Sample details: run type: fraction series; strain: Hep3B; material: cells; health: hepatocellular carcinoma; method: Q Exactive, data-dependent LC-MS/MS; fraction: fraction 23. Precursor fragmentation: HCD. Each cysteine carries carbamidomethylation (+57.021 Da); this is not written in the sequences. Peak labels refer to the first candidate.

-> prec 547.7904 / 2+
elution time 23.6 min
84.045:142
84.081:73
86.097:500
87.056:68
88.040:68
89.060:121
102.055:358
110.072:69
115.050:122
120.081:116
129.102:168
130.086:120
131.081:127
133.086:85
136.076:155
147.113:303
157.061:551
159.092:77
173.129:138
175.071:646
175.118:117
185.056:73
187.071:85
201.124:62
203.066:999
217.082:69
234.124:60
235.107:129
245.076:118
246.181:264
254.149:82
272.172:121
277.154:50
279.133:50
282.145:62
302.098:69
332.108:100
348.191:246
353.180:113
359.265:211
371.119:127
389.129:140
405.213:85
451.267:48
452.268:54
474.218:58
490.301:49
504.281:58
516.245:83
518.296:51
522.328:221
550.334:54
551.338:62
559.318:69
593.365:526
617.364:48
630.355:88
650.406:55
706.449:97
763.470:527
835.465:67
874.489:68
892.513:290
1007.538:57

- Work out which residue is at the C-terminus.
  K = lysine.

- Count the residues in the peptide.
  10 amino acid residues.

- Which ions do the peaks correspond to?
  y1 +K: 147.113
y2 +V: 246.181
y3 +L: 359.265
y4 +Y: 522.328
y5 +A: 593.365
y6 +I: 706.449
y7 +G: 763.470
y8 +E: 892.513
y9 +D: 1007.538
b2 +SD: 203.066
b3 +E: 332.108
b4 +G: 389.129
y1-H2O: 129.102
y1-NH3: 130.086
b2-H2O: 185.056
b4-H2O: 371.119
a2: 175.071
int EG: 187.071
int DE-CO: 217.082
int AY: 235.107
int DE: 245.076
int YL: 277.154
int DEG: 302.098
int IAY: 348.191
int GIAY: 405.213
imm E-H2O: 84.045
imm K-NH3: 84.081
imm L/I: 86.097
imm D: 88.040
imm E: 102.055
imm Y: 136.076

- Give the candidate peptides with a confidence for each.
  1. SDEGIAYLVK - confident

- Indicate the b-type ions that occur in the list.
  b2, b3 and b4.

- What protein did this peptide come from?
  Replication factor C subunit 4 (RFC4, P35249), residues 223 to 232.